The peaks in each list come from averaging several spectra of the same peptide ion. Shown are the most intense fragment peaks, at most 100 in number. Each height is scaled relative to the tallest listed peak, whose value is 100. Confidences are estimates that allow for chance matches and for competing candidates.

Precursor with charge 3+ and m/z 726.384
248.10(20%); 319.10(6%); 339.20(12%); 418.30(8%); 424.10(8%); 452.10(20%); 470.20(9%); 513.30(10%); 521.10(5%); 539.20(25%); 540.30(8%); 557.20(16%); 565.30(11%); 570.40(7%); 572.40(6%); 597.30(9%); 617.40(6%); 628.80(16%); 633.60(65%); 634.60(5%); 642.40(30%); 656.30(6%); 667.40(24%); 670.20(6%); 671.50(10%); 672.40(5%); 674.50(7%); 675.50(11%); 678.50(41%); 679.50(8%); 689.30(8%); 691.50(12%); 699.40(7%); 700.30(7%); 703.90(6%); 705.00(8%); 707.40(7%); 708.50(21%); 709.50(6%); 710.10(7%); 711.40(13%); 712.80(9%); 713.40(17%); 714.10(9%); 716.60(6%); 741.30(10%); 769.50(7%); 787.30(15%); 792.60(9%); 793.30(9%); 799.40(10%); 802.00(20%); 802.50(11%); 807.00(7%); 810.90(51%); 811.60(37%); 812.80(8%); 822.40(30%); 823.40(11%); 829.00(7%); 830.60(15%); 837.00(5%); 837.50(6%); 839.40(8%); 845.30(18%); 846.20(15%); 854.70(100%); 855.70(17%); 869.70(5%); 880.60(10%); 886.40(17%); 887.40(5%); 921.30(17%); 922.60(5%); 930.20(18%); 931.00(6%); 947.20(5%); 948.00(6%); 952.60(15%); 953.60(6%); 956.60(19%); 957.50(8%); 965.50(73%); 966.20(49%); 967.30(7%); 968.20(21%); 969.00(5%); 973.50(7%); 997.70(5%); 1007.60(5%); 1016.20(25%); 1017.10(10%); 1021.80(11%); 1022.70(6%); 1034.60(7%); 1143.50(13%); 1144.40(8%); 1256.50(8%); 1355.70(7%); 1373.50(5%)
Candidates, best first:
* EINLSPDSTSVIVSGLM[Oxidation]VATK (0.99)
PTMs: oxidation on M17
Molecular formula: C93H161N23O34S
Matched intensity: 44%
Backbone bonds with an ion: 11 of 20
Order taken from the database: E1-I2, N3-L4, P6-D7, S8-V11, S14-L16, T20-K21
What each peak is: y2 (248.10); y3 (319.10); b3-H2O (339.20); y4 (418.30); b4 (470.20); b5-H2O (539.20); b5-H2O M+1 (540.30); b5 (557.20); y5 (565.30); b11(2+) (572.40); b12(2+) (628.80); b13(2+) or y6 (678.50); y14(2+) (705.00); b14-H2O(2+) (712.80); b15-H2O(2+) or a7 (741.30); b7 (769.50); b16(2+) (807.00); y16(2+) (810.90); y8 (822.40); y8 M+1 (823.40); b8-NH3 (839.40); y17(2+) (854.70); b17(2+) (880.60); y9 or b18-H2O(2+) (921.30); b18(2+) (930.20); b19-H2O(2+) (956.60); b19(2+) (965.50); y19(2+) (968.20); y10 (1034.60); b11 (1143.50); b11 M+1 (1144.40); b12 (1256.50); b13 (1355.70)

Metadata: The material is from Rattus norvegicus. Note that fragmentation was by CID. Fragment tolerance: 0.5 m/z.